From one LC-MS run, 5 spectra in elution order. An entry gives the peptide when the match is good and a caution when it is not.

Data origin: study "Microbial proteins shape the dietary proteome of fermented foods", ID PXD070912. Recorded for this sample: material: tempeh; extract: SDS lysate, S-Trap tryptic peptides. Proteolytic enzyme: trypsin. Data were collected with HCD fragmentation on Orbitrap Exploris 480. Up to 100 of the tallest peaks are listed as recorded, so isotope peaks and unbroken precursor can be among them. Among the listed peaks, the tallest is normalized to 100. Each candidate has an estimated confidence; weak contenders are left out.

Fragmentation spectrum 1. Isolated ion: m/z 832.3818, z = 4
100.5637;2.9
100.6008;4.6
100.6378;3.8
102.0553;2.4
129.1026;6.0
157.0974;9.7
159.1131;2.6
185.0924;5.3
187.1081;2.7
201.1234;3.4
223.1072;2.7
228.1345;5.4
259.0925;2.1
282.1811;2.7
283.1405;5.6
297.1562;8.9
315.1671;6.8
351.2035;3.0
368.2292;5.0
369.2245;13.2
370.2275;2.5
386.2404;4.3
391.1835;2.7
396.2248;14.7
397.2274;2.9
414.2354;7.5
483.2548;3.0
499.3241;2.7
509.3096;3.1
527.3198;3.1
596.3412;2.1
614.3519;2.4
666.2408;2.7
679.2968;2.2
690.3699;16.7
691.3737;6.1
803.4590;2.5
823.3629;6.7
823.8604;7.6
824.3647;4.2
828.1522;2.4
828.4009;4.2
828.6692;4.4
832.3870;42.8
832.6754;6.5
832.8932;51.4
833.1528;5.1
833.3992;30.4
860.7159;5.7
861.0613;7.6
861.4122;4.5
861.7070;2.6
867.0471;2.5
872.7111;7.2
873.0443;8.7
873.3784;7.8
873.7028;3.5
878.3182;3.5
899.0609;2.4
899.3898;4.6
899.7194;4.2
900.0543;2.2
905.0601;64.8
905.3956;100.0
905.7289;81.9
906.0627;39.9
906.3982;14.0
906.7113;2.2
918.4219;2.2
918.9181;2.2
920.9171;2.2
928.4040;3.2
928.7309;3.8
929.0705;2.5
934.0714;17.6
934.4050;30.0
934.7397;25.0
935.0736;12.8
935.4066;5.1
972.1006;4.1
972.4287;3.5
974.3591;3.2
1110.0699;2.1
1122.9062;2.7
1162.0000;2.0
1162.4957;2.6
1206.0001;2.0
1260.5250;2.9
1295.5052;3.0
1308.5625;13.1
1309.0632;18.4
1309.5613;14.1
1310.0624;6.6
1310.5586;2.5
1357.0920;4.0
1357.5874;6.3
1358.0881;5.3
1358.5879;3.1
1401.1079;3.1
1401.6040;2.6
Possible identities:
#1 GGLSVISPPTEEQQQRPEEEEKPDC(cam)DEKD (90%)
Peak assignments: 905.3956 [y22^3 M+1] | 905.7289 [y22^3 M+2] | 905.0601 [y22^3] | 832.3870 [precursor^4] | 906.0627 [y22^3 M+3] | 934.4050 [y23^3 M+1] | 934.7397 [y23^3 M+2] | 1309.0632 [y21^2 M+1] | 934.0714 [y23^3] | 396.2248 [b5-H2O] | 1309.5613 [y21^2 M+2] | 1308.5625 [y21^2] | 935.0736 [y23^3 M+3] | 157.0974 [internal SP-CO] | 297.1562 [b4-H2O] | 873.0443 [y21^3 M+1] | 873.3784 [y21^3 M+2] | 414.2354 [b5] | 872.7111 [y21^3] | 315.1671 [b4] | 1310.0624 [y21^2 M+3] | 1357.5874 [y22^2 M+1] | 228.1345 [b3] | 1358.0881 [y22^2 M+2] | 185.0924 [internal SP] | 386.2404 [a5] | 1357.0920 [y22^2] | 878.3182 [y7] | 201.1234 [internal LS] | 527.3198 [b6] | 509.3096 [b6-H2O] | 1358.5879 [y22^2 M+3] | 397.2274 [b5-H2O M+1] | 187.1081 [internal SV] | 391.1835 [y3] | 666.2408 [y5] | 499.3241 [a6] | 159.1131 [internal SV-CO] | 102.0553 [imm. E] | 614.3519 [b7] | 259.0925 [internal EE] | 596.3412 [b7-H2O]

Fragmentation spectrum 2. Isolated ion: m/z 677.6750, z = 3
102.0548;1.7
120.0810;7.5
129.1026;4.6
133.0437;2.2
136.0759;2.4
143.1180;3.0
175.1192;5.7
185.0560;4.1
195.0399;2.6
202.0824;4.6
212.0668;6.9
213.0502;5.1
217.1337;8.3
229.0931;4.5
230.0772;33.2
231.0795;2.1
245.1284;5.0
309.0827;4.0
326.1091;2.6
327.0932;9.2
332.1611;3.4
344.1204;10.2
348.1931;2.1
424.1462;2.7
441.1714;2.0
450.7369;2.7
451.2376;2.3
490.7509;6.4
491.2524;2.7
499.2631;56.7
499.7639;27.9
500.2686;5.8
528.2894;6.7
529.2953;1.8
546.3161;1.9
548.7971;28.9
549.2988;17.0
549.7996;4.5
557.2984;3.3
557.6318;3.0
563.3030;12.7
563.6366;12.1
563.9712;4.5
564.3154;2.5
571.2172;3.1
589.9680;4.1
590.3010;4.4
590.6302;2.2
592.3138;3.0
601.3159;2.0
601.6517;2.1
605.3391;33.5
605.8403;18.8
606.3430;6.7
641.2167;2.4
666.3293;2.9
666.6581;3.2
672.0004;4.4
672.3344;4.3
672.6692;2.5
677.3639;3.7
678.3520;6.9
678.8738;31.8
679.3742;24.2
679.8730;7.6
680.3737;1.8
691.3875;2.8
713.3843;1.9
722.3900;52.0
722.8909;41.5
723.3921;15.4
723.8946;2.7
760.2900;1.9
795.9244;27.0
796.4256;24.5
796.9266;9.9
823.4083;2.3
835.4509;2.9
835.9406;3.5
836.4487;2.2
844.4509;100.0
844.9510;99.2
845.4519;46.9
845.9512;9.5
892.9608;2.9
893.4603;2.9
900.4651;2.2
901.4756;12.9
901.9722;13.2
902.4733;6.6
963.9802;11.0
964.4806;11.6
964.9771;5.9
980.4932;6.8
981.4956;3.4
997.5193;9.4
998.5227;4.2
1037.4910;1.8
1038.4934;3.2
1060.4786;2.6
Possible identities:
#1 NN(deam)NPFSFLVPPQESQRR (50%)
#2 N(deam)NNPFSFLVPPQESQRR (45%)
Positional isomers that this scan does not fully resolve.
Peak assignments (top candidate): 844.4509 [y14^2] | 844.9510 [y14^2 M+1] | 499.2631 [y8^2] | 722.3900 [y12^2] | 845.4519 [y14^2 M+2] | 722.8909 [y12^2 M+1] | 605.3391 [y10^2] | 230.0772 [b2] | 548.7971 [y9^2] | 499.7639 [y8^2 M+1] | 795.9244 [y13^2] | 796.4256 [y13^2 M+1] | 605.8403 [y10^2 M+1] | 549.2988 [y9^2 M+1] | 723.3921 [y12^2 M+2] | 901.9722 [y15^2 M+1] | 901.4756 [y15^2] | 563.3030 [y14^3] | 563.6366 [y14^3 M+1] | 344.1204 [b3] | 796.9266 [y13^2 M+2] | 845.9512 [y14^2 M+3] | 997.5193 [y8] | 327.0932 [b3-NH3] | 217.1337 [internal PF-CO] | 120.0810 [imm. F] | 212.0668 [b2-H2O] | 980.4932 [y8-NH3] | 606.3430 [y10^2 M+2] | 902.4733 [y15^2 M+2] | 490.7509 [y8-NH3^2] | 500.2686 [y8^2 M+2] | 175.1192 [y1] | 213.0502 [b2-NH3] | 245.1284 [internal PF] | 202.0824 [a2] | 549.7996 [y9^2 M+2] | 563.9712 [y14^3 M+2] | 672.0004 [precursor-NH3^3] | 672.3344 [precursor-NH3^3 M+1] | 998.5227 [y8 M+1] | 835.9406 [y14-NH3^2] | 332.1611 [internal PFS] | 981.4956 [y8-NH3 M+1] | 571.2172 [b5-NH3] | 592.3138 [internal PFSFL] | 892.9608 [y15-NH3^2] | 835.4509 [y14-H2O^2] | 893.4603 [y15-NH3^2 M+1] | 691.3875 [internal PFSFLV] | 723.8946 [y12^2 M+3] | 450.7369 [y7^2] | 424.1462 [b4-NH3] | 491.2524 [y8-NH3^2 M+1] | 326.1091 [b3-H2O] | 672.6692 [precursor-NH3^3 M+2] | 451.2376 [y7^2 M+1] | 900.4651 [y7] | 836.4487 [y14-NH3^2 M+1] | 601.6517 [y15^3 M+1] | 231.0795 [b2 M+1] | 348.1931 [internal SFL] | 601.3159 [y15^3] | 441.1714 [b4] | 713.3843 [y12-H2O^2] | 546.3161 [y4] | 102.0548 [imm. E]

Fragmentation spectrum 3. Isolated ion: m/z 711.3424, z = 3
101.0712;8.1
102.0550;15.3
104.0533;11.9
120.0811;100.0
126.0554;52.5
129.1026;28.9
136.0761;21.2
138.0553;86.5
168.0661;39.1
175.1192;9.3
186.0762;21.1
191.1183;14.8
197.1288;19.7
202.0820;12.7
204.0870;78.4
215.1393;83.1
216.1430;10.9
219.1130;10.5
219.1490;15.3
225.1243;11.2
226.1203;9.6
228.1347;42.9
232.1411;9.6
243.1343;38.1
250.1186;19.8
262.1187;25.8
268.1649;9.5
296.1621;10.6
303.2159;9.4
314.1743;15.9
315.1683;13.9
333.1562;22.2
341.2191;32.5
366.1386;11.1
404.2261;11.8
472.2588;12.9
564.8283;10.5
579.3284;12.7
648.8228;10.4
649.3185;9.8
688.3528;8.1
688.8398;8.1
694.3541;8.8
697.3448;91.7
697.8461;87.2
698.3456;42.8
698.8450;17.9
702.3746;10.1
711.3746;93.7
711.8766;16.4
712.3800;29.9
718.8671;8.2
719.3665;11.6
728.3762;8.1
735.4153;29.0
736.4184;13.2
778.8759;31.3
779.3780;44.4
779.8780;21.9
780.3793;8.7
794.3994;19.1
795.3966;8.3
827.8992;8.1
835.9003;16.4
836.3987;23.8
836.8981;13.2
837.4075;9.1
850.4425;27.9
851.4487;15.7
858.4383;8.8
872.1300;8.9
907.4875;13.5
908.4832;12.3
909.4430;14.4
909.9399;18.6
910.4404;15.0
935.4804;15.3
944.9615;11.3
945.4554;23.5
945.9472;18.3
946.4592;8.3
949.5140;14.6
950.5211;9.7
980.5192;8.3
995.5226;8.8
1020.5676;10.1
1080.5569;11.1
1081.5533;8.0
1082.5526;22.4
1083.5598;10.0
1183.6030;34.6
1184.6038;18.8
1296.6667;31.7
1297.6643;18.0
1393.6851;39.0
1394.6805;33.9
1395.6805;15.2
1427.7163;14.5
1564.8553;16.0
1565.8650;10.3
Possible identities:
#1 ELAFNYPSEMVN(deam)GVFERK as its M+1 isotope (90%)
Peak assignments: 120.0811 [imm. F] | 697.3448 [y12^2] | 697.8461 [y12^2 M+1] | 215.1393 [a2] | 779.3780 [y13^2 M+1] | 698.3456 [y12^2 M+2] | 1393.6851 [y12] | 243.1343 [b2] | 1394.6805 [y12 M+1] | 778.8759 [y13^2] | 735.4153 [y6] | 129.1026 [y1-H2O] | 850.4425 [y7] | 836.3987 [y14^2 M+1] | 945.4554 [y16^2 M+1] | 333.1562 [internal AFN] | 779.8780 [y13^2 M+2] | 136.0761 [imm. Y] | 909.9399 [y15^2 M+1] | 698.8450 [y12^2 M+3] | 835.9003 [y14^2] | 314.1743 [b3] | 851.4487 [y7 M+1] | 102.0550 [a1] | 1395.6805 [y12 M+2] | 910.4404 [y15^2 M+2] | 949.5140 [y8] | 909.4430 [y15^2] | 736.4184 [y6 M+1] | 836.8981 [y14^2 M+2] | 579.3284 [y4] | 104.0533 [imm. M] | 944.9615 [y16^2] | 225.1243 [b2-H2O] | 1080.5569 [y9] | 216.1430 [a2 M+1] | 296.1621 [b3-H2O] | 648.8228 [y11^2] | 649.3185 [y11^2 M+1] | 950.5211 [y8 M+1] | 303.2159 [y2] | 780.3793 [y13^2 M+3] | 688.3528 [y12-H2O^2] | 688.8398 [y12-NH3^2] | 1081.5533 [y9 M+1]

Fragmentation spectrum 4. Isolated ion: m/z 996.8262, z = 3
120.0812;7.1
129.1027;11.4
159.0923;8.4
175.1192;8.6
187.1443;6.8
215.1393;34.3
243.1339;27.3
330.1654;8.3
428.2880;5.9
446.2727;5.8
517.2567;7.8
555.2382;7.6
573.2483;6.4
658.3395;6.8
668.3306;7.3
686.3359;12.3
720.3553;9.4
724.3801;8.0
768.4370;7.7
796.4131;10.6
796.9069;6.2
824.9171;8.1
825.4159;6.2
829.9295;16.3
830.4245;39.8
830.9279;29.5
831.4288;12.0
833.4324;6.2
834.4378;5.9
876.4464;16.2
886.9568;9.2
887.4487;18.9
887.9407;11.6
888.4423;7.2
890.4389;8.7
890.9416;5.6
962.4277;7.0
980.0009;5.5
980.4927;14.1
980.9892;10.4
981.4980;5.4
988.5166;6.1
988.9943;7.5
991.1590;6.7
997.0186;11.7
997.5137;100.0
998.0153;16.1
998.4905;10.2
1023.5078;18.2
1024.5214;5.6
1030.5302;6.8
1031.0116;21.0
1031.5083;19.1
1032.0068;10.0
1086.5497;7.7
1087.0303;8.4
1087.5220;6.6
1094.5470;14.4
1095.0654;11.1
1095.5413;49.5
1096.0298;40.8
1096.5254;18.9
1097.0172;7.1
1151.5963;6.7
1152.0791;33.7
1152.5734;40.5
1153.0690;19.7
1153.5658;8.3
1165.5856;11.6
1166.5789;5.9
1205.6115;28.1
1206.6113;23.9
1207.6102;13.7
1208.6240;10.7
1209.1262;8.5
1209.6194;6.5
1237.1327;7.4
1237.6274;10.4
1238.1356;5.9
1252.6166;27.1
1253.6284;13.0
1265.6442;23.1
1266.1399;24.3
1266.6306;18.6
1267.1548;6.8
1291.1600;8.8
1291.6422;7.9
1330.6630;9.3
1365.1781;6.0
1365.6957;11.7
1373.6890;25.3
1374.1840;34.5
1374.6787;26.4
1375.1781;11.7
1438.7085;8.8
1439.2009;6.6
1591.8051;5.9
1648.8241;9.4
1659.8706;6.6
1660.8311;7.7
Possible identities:
#1 IESEGGLIETWN(deam)PNNKPFQC(cam)AGVALSR (75%)
#2 IESEGGLIETWNPN(deam)NKPFQC(cam)AGVALSR (15%)
Positional isomers that this scan does not fully resolve.
Peak assignments (top candidate): 1095.5413 [y19^2] | 1152.5734 [y20^2 M+1] | 1374.1840 [y25^2 M+1] | 215.1393 [a2] | 1152.0791 [y20^2] | 1205.6115 [y11] | 243.1339 [b2] | 1374.6787 [y25^2 M+2] | 1373.6890 [y25^2] | 1266.1399 [y23^2 M+1] | 1206.6113 [y11 M+1] | 1265.6442 [y23^2] | 1031.0116 [y18^2] | 1153.0690 [y20^2 M+2] | 1031.5083 [y18^2 M+1] | 887.4487 [y16^2] | 1266.6306 [y23^2 M+2] | 829.9295 [y15^2] | 980.4927 [y17^2] | 1207.6102 [y11 M+2] | 686.3359 [b7] | 1375.1781 [y25^2 M+3] | 1208.6240 [y11 M+3] | 1237.6274 [y22^2 M+1] | 980.9892 [y17^2 M+1] | 1032.0068 [y18^2 M+2] | 175.1192 [y1] | 1087.0303 [y19-NH3^2] | 159.0923 [imm. W] | 1153.5658 [y20^2 M+3] | 330.1654 [b3] | 724.3801 [y13^2] | 555.2382 [b6-H2O] | 1237.1327 [y22^2] | 668.3306 [b7-H2O] | 120.0812 [imm. F] | 658.3395 [y12-H2O^2] | 991.1590 [precursor-NH3^3] | 573.2483 [b6] | 833.4324 [y8] | 1365.1781 [y25-NH3^2] | 1238.1356 [y22^2 M+2] | 834.4378 [y8 M+1] | 446.2727 [y4] | 981.4980 [y17^2 M+2]

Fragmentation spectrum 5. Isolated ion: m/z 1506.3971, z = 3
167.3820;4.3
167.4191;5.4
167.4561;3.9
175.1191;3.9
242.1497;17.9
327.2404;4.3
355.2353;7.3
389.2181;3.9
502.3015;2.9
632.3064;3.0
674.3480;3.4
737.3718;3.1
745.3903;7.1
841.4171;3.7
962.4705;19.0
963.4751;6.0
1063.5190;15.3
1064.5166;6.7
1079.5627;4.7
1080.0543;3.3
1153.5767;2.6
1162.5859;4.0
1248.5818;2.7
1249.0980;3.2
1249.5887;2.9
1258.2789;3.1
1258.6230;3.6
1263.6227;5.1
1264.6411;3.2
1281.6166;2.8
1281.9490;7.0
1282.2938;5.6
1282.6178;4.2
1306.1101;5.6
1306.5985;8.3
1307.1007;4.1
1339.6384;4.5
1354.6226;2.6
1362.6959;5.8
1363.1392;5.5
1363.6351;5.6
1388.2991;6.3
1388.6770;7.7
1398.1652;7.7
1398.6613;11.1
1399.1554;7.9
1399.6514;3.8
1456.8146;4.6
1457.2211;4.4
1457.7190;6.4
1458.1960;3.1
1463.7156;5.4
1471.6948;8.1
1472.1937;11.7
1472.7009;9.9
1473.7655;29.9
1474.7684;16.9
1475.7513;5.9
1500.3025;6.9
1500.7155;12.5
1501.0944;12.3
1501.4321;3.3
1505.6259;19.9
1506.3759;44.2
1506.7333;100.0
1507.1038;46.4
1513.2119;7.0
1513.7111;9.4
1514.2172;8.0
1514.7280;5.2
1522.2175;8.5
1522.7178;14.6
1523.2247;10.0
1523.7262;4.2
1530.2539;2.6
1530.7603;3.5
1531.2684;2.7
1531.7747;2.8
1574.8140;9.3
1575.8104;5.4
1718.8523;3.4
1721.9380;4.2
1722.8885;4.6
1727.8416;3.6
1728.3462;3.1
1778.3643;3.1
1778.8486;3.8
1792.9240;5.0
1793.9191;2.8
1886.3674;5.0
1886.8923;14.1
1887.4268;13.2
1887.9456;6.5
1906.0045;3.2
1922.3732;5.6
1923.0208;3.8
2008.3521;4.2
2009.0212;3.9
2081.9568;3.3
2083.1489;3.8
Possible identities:
#1 GALIFGDAPNNMQQFHN(deam)QDIFHDLAFTPLTVTPQGEYNVR (25%)
#2 GALIFGDAPNNMQQFHNQ(deam)DIFHDLAFTPLTVTPQGEYNVR (20%)
Positional isomers that this scan does not fully resolve.
Peak assignments (top candidate): 1473.7655 [y13] | 962.4705 [y8] | 242.1497 [b3] | 1474.7684 [y13 M+1] | 1063.5190 [y9] | 1522.7178 [y26-NH3^2 M+1] | 1886.8923 [y32^2] | 1500.7155 [precursor-NH3^3] | 1523.2247 [y26-NH3^2 M+2] | 1574.8140 [y14] | 1522.2175 [y26-NH3^2] | 1388.6770 [y24^2] | 355.2353 [b4] | 745.3903 [b8] | 1064.5166 [y9 M+1] | 1457.7190 [y25^2 M+1] | 963.4751 [y8 M+1] | 1363.6351 [b24^2 M+1] | 1363.1392 [b24^2] | 1575.8104 [y14 M+1] | 1463.7156 [y38^3] | 1263.6227 [y11] | 1792.9240 [y16] | 1079.5627 [y19^2] | 1457.2211 [y25^2] | 327.2404 [a4] | 1523.7262 [y26-NH3^2 M+3] | 1162.5859 [y10] | 175.1191 [y1] | 674.3480 [b7] | 1718.8523 [b31-H2O^2] | 2081.9568 [y36^2] | 1906.0045 [y17] | 737.3718 [y6] | 502.3015 [b5] | 1793.9191 [y16 M+1] | 1354.6226 [b24-NH3^2]